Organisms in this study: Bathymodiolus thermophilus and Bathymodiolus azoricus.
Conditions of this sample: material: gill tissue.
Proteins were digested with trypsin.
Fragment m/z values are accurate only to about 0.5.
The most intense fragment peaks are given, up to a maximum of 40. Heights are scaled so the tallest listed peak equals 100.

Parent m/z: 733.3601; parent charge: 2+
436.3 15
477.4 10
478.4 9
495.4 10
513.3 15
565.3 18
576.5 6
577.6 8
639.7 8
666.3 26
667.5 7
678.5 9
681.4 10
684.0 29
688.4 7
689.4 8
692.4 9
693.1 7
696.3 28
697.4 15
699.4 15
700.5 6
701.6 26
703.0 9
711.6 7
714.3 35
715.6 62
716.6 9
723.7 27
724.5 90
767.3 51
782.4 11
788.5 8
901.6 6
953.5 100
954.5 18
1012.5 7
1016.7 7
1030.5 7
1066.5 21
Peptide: IGTQIWTTENM(ox)R
ID confidence: secure, 99%
PTMs: oxidation on M11; Formula: C62H100N18O21S; Calculated monoisotopic mass: 1464.7031 Da; Explained intensity: 57%; Bond coverage: 6 of 11; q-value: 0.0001; Order not shown by the fragments: I1-Q4, N10-R12
Peak assignments: 436.3 y3; 477.4 y7(2+); 495.4 b5-H2O; 513.3 b5; 565.3 y4; 666.3 y5; 667.5 y5 isotope; 681.4 b6-H2O; 699.4 b6; 700.5 b6 isotope; 724.5 parent-H2O(2+); 767.3 y6; 782.4 b7-H2O; 901.6 b8; 953.5 y7; 954.5 y7 isotope; 1012.5 b9-H2O; 1030.5 b9; 1066.5 y8